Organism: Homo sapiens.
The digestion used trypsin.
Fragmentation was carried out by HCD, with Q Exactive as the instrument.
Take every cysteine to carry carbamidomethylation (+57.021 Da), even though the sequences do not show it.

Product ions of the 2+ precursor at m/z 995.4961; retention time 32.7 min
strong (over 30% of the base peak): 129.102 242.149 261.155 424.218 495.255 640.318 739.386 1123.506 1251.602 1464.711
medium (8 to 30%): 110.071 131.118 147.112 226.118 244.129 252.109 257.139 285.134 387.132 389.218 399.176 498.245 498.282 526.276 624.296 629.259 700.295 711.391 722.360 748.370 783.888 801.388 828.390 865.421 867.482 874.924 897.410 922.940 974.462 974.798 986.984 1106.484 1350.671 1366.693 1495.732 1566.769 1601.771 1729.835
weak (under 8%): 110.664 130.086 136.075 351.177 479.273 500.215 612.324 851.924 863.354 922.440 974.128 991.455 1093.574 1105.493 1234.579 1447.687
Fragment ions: 147.112 -> y1, 261.155 -> y2, 424.218 -> y3, 495.255 -> y4, 624.296 -> y5, 897.410 -> y7, 1123.506 -> y9, 1251.602 -> y10, 1350.671 -> y11, 1464.711 -> y12, 1601.771 -> y13, 801.388 -> y13^2, 874.924 -> y14^2, 242.149 -> b2, 389.218 -> b3, 526.276 -> b4, 640.318 -> b5, 739.386 -> b6, 867.482 -> b7, 1093.574 -> b9, 1366.693 -> b11, 1495.732 -> b12, 748.370 -> b12^2, 1566.769 -> b13, 783.888 -> b13^2, 1729.835 -> b14, 865.421 -> b14^2, 922.440 -> b15^2, 129.102 -> y1-H2O, 130.086 -> y1-NH3, 244.129 -> y2-NH3, 1105.493 -> y9-H2O, 1106.484 -> y9-NH3, 1234.579 -> y10-NH3, 1447.687 -> y12-NH3, 722.360 -> b6-NH3, 498.282 -> a4, 612.324 -> a5, 711.391 -> a6, 986.984 -> precursor-NH3^2, 252.109 -> internal-HN, 257.139 -> internal-FH-CO, 285.134 -> internal-FH, 351.177 -> internal-HNV, 387.132 -> internal-PEC, 399.176 -> internal-FHN, 479.273 -> internal-HNVK, 498.245 -> internal-FHNV, 500.215 -> internal-PECL, 629.259 -> internal-PECLE, 700.295 -> internal-PECLEA, 110.071 -> immonium H, 136.075 -> immonium Y, 922.940 -> b15^2 M+1
Potential peptides:
  LQFHNVKPECLEAYNK	near certain
Chemical formula: C89H136N24O26S | Intensity explained: 92% | Bond coverage: 12 of 15 | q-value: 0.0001 | Precursor neutral mass: 1988.978 Da